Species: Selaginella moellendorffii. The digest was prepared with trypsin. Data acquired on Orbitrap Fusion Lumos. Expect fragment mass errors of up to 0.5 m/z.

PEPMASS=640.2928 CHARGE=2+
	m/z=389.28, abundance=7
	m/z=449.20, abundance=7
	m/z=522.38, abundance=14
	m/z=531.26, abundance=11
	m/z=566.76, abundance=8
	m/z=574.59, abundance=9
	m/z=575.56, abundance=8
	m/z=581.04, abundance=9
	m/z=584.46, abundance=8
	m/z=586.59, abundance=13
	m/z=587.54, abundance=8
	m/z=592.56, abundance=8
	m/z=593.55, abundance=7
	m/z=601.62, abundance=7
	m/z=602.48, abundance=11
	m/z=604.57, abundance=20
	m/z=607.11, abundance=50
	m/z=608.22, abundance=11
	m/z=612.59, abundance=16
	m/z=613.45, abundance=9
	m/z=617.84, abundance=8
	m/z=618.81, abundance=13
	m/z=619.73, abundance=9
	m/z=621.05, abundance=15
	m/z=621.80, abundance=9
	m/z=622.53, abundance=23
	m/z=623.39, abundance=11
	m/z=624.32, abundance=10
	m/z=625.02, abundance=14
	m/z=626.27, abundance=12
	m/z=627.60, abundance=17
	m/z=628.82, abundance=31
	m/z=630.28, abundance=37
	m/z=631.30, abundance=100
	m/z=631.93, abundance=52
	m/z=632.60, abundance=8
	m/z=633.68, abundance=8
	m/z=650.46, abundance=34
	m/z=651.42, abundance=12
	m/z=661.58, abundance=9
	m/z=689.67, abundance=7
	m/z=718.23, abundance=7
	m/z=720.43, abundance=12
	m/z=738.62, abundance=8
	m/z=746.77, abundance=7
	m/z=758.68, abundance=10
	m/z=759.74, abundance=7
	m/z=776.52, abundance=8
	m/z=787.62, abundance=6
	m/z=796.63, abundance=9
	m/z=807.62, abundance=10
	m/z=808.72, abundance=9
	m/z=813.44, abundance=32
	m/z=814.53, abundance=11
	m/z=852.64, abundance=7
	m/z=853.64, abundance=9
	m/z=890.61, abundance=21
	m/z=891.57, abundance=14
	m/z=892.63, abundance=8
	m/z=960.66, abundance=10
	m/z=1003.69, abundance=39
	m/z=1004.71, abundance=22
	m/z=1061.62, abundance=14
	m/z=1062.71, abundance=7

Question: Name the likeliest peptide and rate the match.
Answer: AFTFYGAEM[+15.9949]AR
Confidence: secure

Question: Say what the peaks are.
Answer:
- 631.30: precursor-H2O^2
- 630.28: b(5)
- 650.46: y(6)
- 813.44: y(7)
- 1061.62: y(9)
- 522.38: y(4)
- 651.42: y(6)+i
- 814.53: y(7)+i
- 960.66: y(8)
- 449.20: b(4)-H2O
- 1062.71: y(9)+i

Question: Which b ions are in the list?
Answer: b5.

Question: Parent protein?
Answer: Auxin transport protein BIG (BIG1-1, D8QVR5), residues 1019 to 1029 (not unique: other genes encoding it, 1).

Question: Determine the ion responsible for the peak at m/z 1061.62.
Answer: The peak at m/z 1061.62 is assigned to y(9), which represents the last 9 residues (TFYGAEMAR), charge 1+.

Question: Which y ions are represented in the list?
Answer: y4, y6, y7, y8 and y9.